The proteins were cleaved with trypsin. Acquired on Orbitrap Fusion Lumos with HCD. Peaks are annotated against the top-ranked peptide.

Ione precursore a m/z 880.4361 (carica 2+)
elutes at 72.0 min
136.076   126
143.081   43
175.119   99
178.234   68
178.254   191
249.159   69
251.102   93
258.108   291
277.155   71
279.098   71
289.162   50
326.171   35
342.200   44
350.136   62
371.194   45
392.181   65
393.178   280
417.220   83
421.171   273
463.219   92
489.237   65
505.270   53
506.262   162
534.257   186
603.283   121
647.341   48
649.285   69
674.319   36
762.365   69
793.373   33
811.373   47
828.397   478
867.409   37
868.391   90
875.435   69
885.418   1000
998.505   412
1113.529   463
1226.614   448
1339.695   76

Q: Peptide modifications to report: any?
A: No modifications to list.

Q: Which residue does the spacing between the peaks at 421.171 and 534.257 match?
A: Measured gap 113.086 versus residue mass 113.084: a match to leucine or isoleucine (L/I).

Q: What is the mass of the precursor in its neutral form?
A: 1758.858 Da, from (m/z − 1.00728) × 2.

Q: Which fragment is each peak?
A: 136.076: imm. Y | 143.081: b2+ | 175.119: y1+ | 249.159: int. YI-CO | 251.102: int. DY-CO | 258.108: b3+ | 277.155: int. YI | 279.098: int. DY | 289.162: y3+ | 342.200: int. IID | 350.136: int. ADY | 392.181: int. DYI | 393.178: a4+ | 417.220: y4+ | 421.171: b4+ | 463.219: int. ADYI | 505.270: int. DYII | 506.262: a5+ | 534.257: b5+ | 603.283: y6+ | 647.341: b6+ | 674.319: y7+ | 762.365: b7+ | 811.373: y9-NH3+ | 828.397: y9+ | 867.409: y10-H2O+ | 868.391: y10-NH3+ | 885.418: y10+ | 998.505: y11+ | 1113.529: y12+ | 1226.614: y13+ | 1339.695: y14+

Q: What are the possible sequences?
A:
#1 AADYIIDIGPGAGEQGGR	confident